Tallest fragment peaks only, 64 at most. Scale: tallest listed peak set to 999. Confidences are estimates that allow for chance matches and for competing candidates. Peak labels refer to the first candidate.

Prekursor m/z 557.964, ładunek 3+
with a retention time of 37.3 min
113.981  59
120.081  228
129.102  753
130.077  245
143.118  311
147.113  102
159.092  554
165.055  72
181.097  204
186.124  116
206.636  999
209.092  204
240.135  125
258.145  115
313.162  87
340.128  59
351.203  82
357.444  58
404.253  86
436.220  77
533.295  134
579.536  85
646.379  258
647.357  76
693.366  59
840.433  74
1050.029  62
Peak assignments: y1 +K 147.113 | y3 +KE 404.253 | y4 +E 533.295 | y5 +I 646.379 | y10^2 647.357 | b2 +[Gln->pyro-Glu]-QP 209.092 | b5 +GLG 436.220 | b8 +KFE 840.433 | y1-H2O 129.102 | y2-H2O 258.145 | b7-H2O 693.366 | a2 181.097 | int GK 186.124 | imm F 120.081 | imm W 159.092
Call: [Gln->pyro-Glu]-QPGLGKFEWIEKEK
Match probability: 0.99
Other contenders: none in contention
Modified residues: cyclisation to pyroglutamate on the N-terminus | Calculated mass: 1670.8668 Da | Explained intensity: 58% | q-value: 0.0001 | Organism: Pyrococcus furiosus

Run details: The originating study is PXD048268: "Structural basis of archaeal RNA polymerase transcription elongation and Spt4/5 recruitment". Organism(s): Pyrococcus furiosus. Experimental condition: material: His-tag affinity eluate from cell lysate; genotype: His-tagged rpoD (RNA polymerase subunit D); treatment: pulldown bait: His-tagged RNA polymerase; time: 12 hours growth; medium: half-strength SME with yeast extract, peptone, pyruvate; setting: 95 °C, anaerobic. Digestion of the proteins employed trypsin. Which instrument? Q Exactive HF.